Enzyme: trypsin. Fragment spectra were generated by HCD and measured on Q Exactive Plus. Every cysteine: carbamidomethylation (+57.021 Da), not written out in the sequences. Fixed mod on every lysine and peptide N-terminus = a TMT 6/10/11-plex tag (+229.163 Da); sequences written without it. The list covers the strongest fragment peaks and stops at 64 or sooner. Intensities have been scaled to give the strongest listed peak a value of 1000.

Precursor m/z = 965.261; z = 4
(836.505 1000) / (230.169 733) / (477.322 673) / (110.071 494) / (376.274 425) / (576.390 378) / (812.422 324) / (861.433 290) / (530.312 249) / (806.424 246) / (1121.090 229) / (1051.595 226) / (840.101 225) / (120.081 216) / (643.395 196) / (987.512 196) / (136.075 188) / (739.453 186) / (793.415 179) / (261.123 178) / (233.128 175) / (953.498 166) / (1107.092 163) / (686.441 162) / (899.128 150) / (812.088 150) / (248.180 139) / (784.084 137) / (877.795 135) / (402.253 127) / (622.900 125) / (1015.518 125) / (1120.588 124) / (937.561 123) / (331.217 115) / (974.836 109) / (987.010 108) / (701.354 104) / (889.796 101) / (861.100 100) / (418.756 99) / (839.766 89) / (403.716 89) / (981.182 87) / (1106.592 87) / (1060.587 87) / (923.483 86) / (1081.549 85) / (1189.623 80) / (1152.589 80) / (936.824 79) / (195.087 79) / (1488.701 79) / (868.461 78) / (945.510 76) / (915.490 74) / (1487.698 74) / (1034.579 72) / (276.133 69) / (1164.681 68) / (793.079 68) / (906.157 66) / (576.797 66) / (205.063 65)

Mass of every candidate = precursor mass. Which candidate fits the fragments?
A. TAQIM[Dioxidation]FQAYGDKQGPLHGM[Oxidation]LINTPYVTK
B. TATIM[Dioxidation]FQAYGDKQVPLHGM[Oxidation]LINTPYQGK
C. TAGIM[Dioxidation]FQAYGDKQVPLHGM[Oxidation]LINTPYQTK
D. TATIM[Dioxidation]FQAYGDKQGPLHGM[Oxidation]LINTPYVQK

A, TAQIM[Dioxidation]FQAYGDKQGPLHGM[Oxidation]LINTPYVTK. Tally of matched b and y ions: 24 for A, 4 for B, 5 for C and 7 for D.

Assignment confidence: 85%
Fragment ions:
- 836.51: y5
- 230.17: cleaved tag
- 477.32: y2
- 110.07: imm(H)
- 376.27: y1
- 576.39: y3
- 812.42: b18³⁺ iso1
- 861.43: b19³⁺ iso1
- 530.31: b3
- 806.42: b5
- 1121.09: b16²⁺ iso1
- 1051.60: y7
- 120.08: imm(F)
- 643.40: b4
- 987.51: b13²⁺ iso1
- 136.08: imm(Y)
- 739.45: y4
- 793.42: b17³⁺ iso1
- 261.12: int PY
- 233.13: int PY-CO
- 953.50: b6
- 812.09: b18³⁺
- 402.25: b2
- 1015.52: b14²⁺
- 1120.59: b16²⁺
- 937.56: y6
- 331.22: b1
- 987.01: b13²⁺
- 861.10: b19³⁺
- 418.76: y5²⁺
- 1081.55: b7
- 1152.59: b8
- 195.09: int HG
- 1488.70: b11 iso1
- 1487.70: b11
- 276.13: int FQ
- 1164.68: y8
- 793.08: b17³⁺
- 205.06: int GM[Oxidation]